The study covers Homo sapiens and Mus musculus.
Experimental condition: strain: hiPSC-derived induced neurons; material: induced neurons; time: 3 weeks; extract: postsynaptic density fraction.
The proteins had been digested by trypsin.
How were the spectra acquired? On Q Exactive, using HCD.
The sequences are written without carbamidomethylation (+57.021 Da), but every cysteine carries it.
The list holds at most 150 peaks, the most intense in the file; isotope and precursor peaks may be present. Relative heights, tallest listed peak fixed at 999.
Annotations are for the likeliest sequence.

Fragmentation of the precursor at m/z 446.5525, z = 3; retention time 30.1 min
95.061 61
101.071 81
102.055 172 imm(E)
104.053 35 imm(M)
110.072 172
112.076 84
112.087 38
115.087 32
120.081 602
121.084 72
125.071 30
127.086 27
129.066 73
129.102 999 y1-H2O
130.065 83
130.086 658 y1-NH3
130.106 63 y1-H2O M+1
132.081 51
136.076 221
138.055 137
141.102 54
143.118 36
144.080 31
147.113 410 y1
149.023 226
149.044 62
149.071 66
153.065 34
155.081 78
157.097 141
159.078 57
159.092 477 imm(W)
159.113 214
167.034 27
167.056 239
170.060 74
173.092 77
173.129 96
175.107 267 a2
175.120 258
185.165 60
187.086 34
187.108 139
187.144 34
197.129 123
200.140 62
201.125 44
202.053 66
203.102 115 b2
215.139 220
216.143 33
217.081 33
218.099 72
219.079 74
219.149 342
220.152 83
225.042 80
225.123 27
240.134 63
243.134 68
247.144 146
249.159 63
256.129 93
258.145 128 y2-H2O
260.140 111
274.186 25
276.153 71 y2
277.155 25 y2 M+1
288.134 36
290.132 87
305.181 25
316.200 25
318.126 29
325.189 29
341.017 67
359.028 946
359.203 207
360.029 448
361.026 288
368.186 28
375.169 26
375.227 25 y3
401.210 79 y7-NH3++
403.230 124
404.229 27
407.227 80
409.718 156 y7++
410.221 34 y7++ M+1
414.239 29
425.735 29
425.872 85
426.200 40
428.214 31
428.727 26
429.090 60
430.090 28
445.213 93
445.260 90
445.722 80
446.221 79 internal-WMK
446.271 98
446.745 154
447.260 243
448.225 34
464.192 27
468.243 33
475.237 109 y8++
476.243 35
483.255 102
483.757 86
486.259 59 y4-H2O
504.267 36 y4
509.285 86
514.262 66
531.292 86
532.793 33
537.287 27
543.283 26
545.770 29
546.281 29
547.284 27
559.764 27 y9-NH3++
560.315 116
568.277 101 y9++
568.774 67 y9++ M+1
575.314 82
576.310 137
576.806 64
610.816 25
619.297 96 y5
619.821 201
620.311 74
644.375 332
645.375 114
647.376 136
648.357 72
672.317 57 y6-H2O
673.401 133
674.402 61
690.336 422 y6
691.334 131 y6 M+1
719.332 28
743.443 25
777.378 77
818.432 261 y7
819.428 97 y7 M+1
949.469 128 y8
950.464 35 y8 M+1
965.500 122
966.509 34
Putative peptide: TTWMKADEVEK
How sure: 0.99
Modified residues: none | Chemical formula: C58H92N14O20S | Calculated mass: 1336.6333 Da | Error: +1.8 ppm | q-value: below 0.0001